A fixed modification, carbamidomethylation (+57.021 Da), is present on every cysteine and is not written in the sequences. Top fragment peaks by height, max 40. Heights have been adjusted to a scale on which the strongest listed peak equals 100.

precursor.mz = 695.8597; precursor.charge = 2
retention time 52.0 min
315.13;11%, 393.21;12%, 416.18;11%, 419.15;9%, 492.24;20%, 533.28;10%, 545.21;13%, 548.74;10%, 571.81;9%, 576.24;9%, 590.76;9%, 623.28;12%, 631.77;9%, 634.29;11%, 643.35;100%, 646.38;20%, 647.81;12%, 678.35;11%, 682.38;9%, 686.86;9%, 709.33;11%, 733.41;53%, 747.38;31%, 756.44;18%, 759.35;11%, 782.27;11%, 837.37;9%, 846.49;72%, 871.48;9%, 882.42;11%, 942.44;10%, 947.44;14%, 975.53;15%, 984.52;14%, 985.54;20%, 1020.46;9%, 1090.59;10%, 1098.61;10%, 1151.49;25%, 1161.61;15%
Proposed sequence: TEANELSDSIALK, high, 90%
Modified residues: none
Theoretical neutral mass: 1389.6987 Da
Backbone bonds with an ion: 4 of 12
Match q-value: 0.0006
Protein: Uncharacterized protein (Fjoh_2059, A5FI83)
Protein's organism: Flavobacterium johnsoniae
Observed mass: 1389.705 Da
Annotation: y6 646.38, y7 733.41, y8 846.49, y9 975.53, b4 416.18, b5 545.21, y11-H2O(2+) 571.81, parent-H2O(2+) 686.86, internal-EAN 315.13
Probable co-eluting peptide: YELNNLPNGSLR (2+), giving b5 634.29, y6 643.35, y7 756.44, y9 984.52

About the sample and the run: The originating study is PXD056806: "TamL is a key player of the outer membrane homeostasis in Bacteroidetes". Organism of origin: Flavobacterium johnsoniae. The study asks what the TamA-like lipoprotein TamL does in the Bacteroidota Flavobacterium johnsoniae, using an IPTG-controlled TamL depletion strain. Cells were grown with IPTG (TamL expressed) or without it (TamL depleted), and outer membrane fractions and outer membrane vesicles were compared by label-free proteomics, with lipidomics and pull-downs as further analyses. Conditions of this sample: medium: CYE medium. Digest: trypsin. Instrument | timsTOF Pro.